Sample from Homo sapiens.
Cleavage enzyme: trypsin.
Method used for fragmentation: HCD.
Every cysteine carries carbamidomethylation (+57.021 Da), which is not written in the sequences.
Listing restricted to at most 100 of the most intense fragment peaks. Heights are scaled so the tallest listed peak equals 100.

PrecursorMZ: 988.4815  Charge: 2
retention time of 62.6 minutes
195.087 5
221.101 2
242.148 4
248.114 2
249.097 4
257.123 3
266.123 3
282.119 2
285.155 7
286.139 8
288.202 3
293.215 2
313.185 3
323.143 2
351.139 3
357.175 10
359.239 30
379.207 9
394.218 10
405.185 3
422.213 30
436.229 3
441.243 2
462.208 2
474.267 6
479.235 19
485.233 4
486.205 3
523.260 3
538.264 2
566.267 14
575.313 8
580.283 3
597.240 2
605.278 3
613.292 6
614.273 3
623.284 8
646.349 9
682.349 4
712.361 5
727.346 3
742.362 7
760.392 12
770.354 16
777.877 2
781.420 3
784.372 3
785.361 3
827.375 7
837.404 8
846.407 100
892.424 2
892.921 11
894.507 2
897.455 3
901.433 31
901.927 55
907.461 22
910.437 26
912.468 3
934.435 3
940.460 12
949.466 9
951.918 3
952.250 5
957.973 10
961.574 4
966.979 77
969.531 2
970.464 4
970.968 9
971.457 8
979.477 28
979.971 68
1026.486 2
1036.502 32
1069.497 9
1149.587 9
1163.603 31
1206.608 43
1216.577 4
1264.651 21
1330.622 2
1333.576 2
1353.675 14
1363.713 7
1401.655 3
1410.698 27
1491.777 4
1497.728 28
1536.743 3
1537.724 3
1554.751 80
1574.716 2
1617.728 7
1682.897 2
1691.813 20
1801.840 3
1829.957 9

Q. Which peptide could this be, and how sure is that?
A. {"(carb)-IQHGSGFGIEFNATDALR": 0.99}

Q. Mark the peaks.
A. {"846.41": "y16^2", "1554.75": "y15", "979.97": "precursor-NH3^2", "901.93": "y17-NH3^2", "1206.61": "y11", "1036.50": "y9", "901.43": "b17^2", "359.24": "y3", "422.21": "b3", "1497.73": "y14", "979.48": "precursor-H2O^2", "1410.70": "y13", "910.44": "y17^2", "907.46": "y8", "1691.81": "y16", "479.24": "b4", "770.35": "b7", "1353.68": "y12", "566.27": "b5", "760.39": "y7", "940.46": "b9", "892.92": "b17-NH3^2", "394.22": "a3", "1149.59": "y10", "1069.50": "b10", "646.35": "y6", "623.28": "b6", "837.40": "y16-H2O^2", "575.31": "y5", "285.16": "b2", "742.36": "a7", "827.38": "b8", "1617.73": "b15", "474.27": "y4", "195.09": "internal-HG", "1216.58": "b11", "288.20": "y2", "405.19": "b3-NH3", "266.12": "internal-QH", "1537.72": "y15-NH3", "605.28": "b6-H2O", "912.47": "a9", "1536.74": "y15-H2O", "1801.84": "b17", "1401.66": "b13", "777.88": "y15^2", "323.14": "internal-QHG", "892.42": "b17-H2O^2", "1330.62": "b12", "282.12": "internal-HGS", "462.21": "b4-NH3"}

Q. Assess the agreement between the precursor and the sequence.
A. Error -3.2 ppm vs. calculated m/z 988.4847.